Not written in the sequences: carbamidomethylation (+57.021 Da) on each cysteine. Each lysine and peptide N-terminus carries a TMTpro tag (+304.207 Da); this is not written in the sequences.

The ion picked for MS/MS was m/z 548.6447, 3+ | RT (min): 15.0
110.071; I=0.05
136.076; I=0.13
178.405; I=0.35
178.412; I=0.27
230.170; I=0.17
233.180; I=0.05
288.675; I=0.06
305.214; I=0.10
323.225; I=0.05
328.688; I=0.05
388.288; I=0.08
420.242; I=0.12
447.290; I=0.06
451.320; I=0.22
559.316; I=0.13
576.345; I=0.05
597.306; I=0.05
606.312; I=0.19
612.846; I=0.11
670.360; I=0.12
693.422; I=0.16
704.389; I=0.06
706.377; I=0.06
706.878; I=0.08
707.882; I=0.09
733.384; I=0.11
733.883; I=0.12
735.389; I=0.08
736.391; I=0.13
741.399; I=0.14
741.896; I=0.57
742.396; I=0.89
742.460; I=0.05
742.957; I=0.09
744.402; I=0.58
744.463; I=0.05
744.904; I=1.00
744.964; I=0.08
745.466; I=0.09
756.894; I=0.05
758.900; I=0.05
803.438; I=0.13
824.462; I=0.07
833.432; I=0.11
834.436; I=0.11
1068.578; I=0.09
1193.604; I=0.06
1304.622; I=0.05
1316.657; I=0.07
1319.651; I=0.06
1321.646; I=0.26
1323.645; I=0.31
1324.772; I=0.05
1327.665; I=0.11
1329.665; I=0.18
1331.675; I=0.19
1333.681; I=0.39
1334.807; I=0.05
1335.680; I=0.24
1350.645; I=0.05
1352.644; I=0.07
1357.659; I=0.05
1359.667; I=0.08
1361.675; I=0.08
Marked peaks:
288.675	b2++
305.214	tag ion
328.688	b3-NH3++
420.242	b1
451.320	y1
559.316	b2-NH3
576.345	b2
597.306	b8++
612.846	y8++
693.422	y4
803.438	b4-NH3
824.462	y5
1068.578	y7
1193.604	b8
Peptide call: DRPFMGGQK
Confidence: 70%
Other possibilities: another sequence or form (confidence 30%)
Neutral mass: 1642.912 Da

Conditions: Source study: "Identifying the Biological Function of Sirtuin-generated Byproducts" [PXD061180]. Biological source: Homo sapiens. Digest: trypsin. MS/MS on Orbitrap Fusion Lumos, fragmentation by HCD.